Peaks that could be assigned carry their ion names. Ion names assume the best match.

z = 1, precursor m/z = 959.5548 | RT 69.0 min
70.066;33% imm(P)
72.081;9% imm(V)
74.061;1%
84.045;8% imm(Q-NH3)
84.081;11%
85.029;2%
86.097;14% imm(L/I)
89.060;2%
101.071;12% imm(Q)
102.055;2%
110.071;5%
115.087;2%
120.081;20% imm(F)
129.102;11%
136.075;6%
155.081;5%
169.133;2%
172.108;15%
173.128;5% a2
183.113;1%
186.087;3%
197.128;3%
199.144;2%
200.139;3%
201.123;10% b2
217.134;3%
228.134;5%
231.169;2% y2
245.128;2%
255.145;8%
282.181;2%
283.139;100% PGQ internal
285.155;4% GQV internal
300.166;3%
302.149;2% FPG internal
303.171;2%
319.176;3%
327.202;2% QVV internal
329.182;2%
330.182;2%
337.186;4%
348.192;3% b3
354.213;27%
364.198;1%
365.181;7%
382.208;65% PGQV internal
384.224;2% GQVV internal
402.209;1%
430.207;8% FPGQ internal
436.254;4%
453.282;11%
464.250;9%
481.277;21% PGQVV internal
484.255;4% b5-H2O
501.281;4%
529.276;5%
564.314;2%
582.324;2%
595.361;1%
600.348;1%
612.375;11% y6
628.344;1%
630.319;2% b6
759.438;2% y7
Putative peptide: SLFPGQVVI (0.99)
Calculated mass: 958.5488 Da; Share of listed intensity explained: 64%; Bonds covered: 4 of 8; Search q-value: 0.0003; From protein: DNA polymerase alpha subunit B (POLA2, Q14181); Taxon: Homo sapiens

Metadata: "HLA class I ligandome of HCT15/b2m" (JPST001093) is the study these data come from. The sample was taken from Homo sapiens. The peptides went into the measurement without being digested by a protease. The instrument in this experiment was Q Exactive.